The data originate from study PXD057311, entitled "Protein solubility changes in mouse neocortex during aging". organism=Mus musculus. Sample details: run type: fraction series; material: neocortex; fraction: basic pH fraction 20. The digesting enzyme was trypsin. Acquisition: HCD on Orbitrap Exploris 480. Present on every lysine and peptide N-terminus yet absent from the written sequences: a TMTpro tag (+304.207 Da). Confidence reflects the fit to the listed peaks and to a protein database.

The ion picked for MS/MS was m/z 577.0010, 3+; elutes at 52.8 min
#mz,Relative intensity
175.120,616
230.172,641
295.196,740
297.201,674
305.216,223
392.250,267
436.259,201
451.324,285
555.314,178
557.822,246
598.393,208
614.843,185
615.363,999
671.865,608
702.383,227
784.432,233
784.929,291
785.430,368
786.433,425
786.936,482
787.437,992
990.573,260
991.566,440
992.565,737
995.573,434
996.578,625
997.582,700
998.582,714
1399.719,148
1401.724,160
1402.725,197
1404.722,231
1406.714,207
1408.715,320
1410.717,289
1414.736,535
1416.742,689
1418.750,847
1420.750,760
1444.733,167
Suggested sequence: MMKDNNLVR
Chance of being right: 0.99
Alternatives: n/a
Modifications: only the fixed ones | Molecular formula: C61[13C]14H131N17[15N]4O20S2 | Theoretical neutral mass: 1727.9672 Da | Explained intensity: 18% | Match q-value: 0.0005 | Order taken from the database: M2-D4, L7-V8
Annotated peaks: 175.120 y1, 305.216 whole tag, 436.259 b1, 557.822 b4(2+), 614.843 b5(2+), 615.363 y5, 671.865 b6(2+)